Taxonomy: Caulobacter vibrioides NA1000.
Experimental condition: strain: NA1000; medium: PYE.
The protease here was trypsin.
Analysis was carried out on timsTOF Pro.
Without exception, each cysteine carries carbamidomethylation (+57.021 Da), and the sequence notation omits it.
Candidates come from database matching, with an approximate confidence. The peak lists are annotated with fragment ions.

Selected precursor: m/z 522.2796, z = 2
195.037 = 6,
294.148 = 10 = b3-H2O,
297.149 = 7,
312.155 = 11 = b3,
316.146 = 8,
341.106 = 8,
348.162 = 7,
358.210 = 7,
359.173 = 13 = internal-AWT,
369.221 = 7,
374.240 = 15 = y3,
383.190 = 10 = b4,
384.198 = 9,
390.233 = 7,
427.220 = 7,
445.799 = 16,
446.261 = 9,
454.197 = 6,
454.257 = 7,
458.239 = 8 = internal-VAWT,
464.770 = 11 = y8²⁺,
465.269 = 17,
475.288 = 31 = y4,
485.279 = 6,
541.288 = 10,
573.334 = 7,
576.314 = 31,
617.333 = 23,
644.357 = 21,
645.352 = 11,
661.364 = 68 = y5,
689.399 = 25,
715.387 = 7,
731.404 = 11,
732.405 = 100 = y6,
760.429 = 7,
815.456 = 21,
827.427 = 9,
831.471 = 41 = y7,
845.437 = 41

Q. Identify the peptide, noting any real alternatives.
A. DPVAWTVQK - confident, 99%

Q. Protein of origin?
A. YceI/cytochrome b561 periplasmic protein (CCNA_03502, A0A0H3CF39), residues 263 to 271.

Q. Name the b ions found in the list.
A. b3 and b4.

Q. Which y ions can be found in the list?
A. y3, y4, y5, y6, y7 and y8.